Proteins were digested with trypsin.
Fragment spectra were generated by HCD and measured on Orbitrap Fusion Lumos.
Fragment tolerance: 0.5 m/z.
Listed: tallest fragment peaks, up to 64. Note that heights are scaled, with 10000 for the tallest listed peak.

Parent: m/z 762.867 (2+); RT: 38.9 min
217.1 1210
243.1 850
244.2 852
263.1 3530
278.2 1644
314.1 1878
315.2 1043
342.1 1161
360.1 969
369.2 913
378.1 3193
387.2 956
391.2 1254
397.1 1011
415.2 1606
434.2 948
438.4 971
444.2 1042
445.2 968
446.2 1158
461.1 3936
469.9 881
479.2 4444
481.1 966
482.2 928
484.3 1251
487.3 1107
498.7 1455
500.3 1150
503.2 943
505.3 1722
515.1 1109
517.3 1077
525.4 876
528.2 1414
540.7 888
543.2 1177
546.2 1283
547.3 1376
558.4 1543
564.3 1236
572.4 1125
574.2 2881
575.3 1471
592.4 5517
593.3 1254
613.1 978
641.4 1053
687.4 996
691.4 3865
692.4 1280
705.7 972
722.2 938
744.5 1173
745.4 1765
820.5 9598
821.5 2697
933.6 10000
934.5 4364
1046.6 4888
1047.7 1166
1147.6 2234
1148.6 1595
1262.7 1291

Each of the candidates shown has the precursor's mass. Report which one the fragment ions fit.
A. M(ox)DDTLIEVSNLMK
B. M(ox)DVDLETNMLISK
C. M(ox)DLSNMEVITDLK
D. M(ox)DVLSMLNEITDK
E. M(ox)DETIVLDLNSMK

M(ox)DDTLIEVSNLMK, candidate A. Compare the matched b and y ions: 15 for A, 5 for B, 3 for C, 5 for D and 9 for E.

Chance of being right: 99%
Ions assigned:
- y2 +MK, 278.2
- y3 +L, 391.2
- y4 +N, 505.3
- y5 +S, 592.4
- y6 +V, 691.4
- y7 +E, 820.5
- y8 +I, 933.6
- y9 +L, 1046.6
- y10 +T, 1147.6
- y11 +D, 1262.7
- b2 +M(ox)D, 263.1
- b3 +D, 378.1
- b4 +T, 479.2
- y4-H2O, 487.3
- b3-H2O, 360.1
- b4-H2O, 461.1
- b5-H2O, 574.2
- a5, 564.3
- y5+i, 593.3
- y6+i, 692.4
- y7+i, 821.5
- y8+i, 934.5
- y9+i, 1047.7
- y10+i, 1148.6